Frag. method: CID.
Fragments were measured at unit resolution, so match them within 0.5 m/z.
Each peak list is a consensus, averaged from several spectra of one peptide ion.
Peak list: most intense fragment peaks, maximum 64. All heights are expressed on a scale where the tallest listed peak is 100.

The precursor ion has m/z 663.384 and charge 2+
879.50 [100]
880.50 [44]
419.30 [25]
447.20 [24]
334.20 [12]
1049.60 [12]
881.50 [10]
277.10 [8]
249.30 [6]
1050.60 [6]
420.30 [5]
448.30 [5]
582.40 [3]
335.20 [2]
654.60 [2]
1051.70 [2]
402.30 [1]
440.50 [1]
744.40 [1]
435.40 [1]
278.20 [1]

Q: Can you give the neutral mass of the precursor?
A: The neutral mass is 1324.753 Da, from (m/z − 1.00728) × 2.

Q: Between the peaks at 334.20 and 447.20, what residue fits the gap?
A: gap=113.00; residue=leucine or isoleucine (L/I); residue mass=113.08

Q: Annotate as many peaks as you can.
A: 582.40: y4, 879.50: y7 +PTV, 1049.60: y9 +GI, 277.10: b2 +YL, 334.20: b3 +G, 447.20: b4 +I, 744.40: b7 +PTV, 249.30: a2, 419.30: a4, 448.30: b4 isotope, 880.50: y7 isotope, 1050.60: y9 isotope

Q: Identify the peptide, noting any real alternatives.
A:
1. YLGIPTVFFLR | firm

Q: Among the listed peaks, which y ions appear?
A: y4, y7 and y9.

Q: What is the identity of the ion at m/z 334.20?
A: m/z 334.20 is labelled b3, which refers to the first 3 residues (YLG), charge 1+.

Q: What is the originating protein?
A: UDP-glucuronosyltransferase 1A5 (Ugt1a5, Q64638), residues 161 to 171.

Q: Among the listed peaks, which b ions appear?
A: b2, b3, b4 and b7.